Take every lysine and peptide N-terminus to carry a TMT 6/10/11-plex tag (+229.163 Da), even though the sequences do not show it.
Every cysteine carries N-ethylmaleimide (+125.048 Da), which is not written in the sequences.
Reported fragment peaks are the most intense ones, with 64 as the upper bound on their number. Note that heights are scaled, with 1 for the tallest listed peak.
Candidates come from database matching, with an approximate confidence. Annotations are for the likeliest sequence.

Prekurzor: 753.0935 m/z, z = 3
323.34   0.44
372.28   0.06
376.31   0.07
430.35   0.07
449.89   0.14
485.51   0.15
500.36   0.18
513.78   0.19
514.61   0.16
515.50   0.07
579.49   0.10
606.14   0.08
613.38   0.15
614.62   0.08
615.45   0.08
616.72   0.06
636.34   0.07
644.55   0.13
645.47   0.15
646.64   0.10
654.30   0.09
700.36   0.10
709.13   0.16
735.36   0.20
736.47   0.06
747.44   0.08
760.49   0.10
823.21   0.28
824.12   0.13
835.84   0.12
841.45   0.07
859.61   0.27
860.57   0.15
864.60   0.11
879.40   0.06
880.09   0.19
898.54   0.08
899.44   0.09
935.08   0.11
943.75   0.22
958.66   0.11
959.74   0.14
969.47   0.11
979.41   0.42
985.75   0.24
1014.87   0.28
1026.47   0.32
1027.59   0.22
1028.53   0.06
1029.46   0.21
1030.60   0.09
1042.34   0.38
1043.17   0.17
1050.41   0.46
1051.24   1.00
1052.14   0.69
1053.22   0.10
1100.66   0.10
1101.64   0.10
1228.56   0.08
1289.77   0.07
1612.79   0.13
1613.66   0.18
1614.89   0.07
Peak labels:
645.47 y3 +KIR
323.34 y3²⁺
760.49 y4 +D
859.61 y5 +V
958.66 y6 +V
1100.66 y8 +AA
616.72 y9²⁺ +M
709.13 y12²⁺ +GAG
823.21 y13²⁺ +C
879.40 y14²⁺ +L
943.75 y15²⁺ +Q
979.41 y16²⁺ +A
372.28 b2 +AA
500.36 b3 +Q
613.38 b4 +L
841.45 b5 +C
898.54 b6 +G
449.89 b6²⁺
969.47 b7 +A
485.51 b7²⁺
1026.47 b8 +G
513.78 b8²⁺
579.49 b9²⁺ +M
1228.56 b10 +A
1612.79 b14
985.75 b15²⁺ +K
1042.34 b16²⁺ +I
747.44 parent-H2O³⁺
860.57 y5 isotope
1027.59 b8 isotope
Best match: AAQLCGAGMAAVVDKIR (prob. 99%)
Modifications: only the fixed ones | Formula: C92[13C]8H171N25[15N]2O27S2 | Theoretical neutral mass: 2256.2488 Da | Matched intensity: 47% | Bond coverage: 16 of 16 | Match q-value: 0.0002 | Protein's organism: Mus musculus | Measured neutral mass: 2256.259 Da | Order taken from the database: none

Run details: Taxon: Mus musculus. Protease for the digest: trypsin. The measurements used LTQ Orbitrap Velos as the mass spectrometer and CID for fragmentation. Expect fragment mass errors of up to 0.5 m/z.